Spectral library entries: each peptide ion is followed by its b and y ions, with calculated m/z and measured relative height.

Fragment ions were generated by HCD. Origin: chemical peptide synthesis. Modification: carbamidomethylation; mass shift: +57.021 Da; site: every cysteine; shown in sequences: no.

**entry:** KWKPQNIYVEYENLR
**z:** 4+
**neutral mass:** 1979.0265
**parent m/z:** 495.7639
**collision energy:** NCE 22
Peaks
158.094 0.2 = b(2)(2+) | 175.119 8.3 = y(1) | 201.627 1.7 = y(3)(2+) | 266.148 2.5 = y(4)(2+) | 288.203 9.1 = y(2) |
315.182 5.5 = b(2) | 347.680 38.0 = y(5)(2+) | 353.531 3.2 = b(8)(3+) | 386.554 1.6 = b(9)(3+) | 402.246 56.7 = y(3) |
412.201 1.5 = y(6)(2+) | 429.568 2.9 = b(10)(3+) | 443.277 4.0 = b(3) | 448.261 31.1 = b(7)(2+) | 461.735 0.9 = y(7)(2+) |
483.922 0.7 = b(11)(3+) | 526.937 0.4 = b(12)(3+) | 529.793 86.3 = b(8)(2+) | 531.289 74.8 = y(4) | 543.267 0.9 = y(8)(2+) |
579.327 79.7 = b(9)(2+) | 643.848 100.0 = b(10)(2+) | 668.388 1.1 = b(5) | 694.352 72.0 = y(5) | 725.380 15.1 = b(11)(2+) |
782.431 0.5 = b(6) | 789.901 2.3 = b(12)(2+) | 823.394 14.6 = y(6) | 846.923 0.6 = b(13)(2+) | 895.515 1.6 = b(7) |
922.463 1.8 = y(7) | 1058.578 1.2 = b(8) | 1157.647 0.4 = b(9)

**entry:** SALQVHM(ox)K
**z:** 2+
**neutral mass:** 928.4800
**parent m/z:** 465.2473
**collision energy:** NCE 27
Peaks
147.113 54.9 = y(1) | 159.076 48.5 = b(2) | 272.160 25.5 = b(3) | 294.148 45.3 = y(2) | 329.671 4.8 = y(5)(2+) |
386.213 100.0 = y(6)(2+) | 400.219 17.7 = b(4) | 421.731 21.9 = y(7)(2+) | 431.207 43.4 = y(3) | 499.287 3.8 = b(5) |
530.276 61.0 = y(4) | 636.346 20.7 = b(6) | 658.334 65.6 = y(5) | 771.418 63.4 = y(6)

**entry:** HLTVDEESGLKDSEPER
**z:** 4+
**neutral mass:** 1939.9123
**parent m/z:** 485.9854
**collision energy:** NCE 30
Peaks
175.119 27.8 = y(1) | 201.111 18.3 = y(3)(2+) | 251.150 52.4 = b(2) | 304.162 8.5 = y(2) | 348.172 2.7 = b(6)(2+) |
352.198 27.0 = b(3) | 401.214 97.9 = y(3) | 430.709 20.6 = y(7)(2+) | 451.266 23.5 = b(4) | 487.251 9.9 = y(8)(2+) |
515.762 26.7 = y(9)(2+) | 530.257 7.5 = y(4) | 559.278 100.0 = y(10)(2+) | 566.293 58.2 = b(5) | 617.289 22.9 = y(5) |
623.799 28.7 = y(11)(2+) | 688.320 7.3 = y(12)(2+) | 695.336 53.6 = b(6) | 706.339 10.8 = b(13)(2+) | 732.316 45.0 = y(6) |
824.378 11.3 = b(7) | 860.411 16.9 = y(7) | 1081.516 2.7 = b(10)

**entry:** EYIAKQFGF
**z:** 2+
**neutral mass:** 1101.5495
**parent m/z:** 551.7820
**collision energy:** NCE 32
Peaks
166.086 55.7 = y(1) | 223.108 32.0 = y(2) | 293.113 38.5 = b(2) | 370.176 5.7 = y(3) | 405.729 4.0 = y(7)(2+) |
406.197 3.3 = b(3) | 498.235 15.1 = y(4) | 626.330 49.1 = y(5) | 697.367 100.0 = y(6) | 733.388 3.2 = b(6) |
810.451 34.9 = y(7) | 880.456 1.9 = b(7) | 937.478 3.0 = b(8) | 973.514 1.8 = y(8)

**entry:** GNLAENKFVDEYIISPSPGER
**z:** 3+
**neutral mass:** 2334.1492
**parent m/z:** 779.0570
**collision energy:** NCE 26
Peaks
172.072 2.2 = b(2) | 175.119 6.3 = y(1) | 285.156 5.2 = b(3) | 321.664 14.8 = y(6)(2+) | 365.180 5.9 = y(7)(2+) |
458.236 4.1 = y(4) | 545.268 3.2 = y(5) | 609.293 21.2 = b(11)(2+) | 642.321 100.0 = y(6) | 690.825 41.1 = b(12)(2+) |
727.373 4.1 = b(7) | 729.353 89.3 = y(7) | 731.365 6.0 = y(13)(2+) | 747.367 26.4 = b(13)(2+) | 842.437 82.3 = y(8) |
874.442 10.4 = b(8) | 955.521 14.5 = y(9) | 973.510 14.2 = b(9) | 1088.537 12.1 = b(10) | 1217.580 21.4 = b(11) |
1380.643 19.3 = b(12) | 1493.727 4.6 = b(13)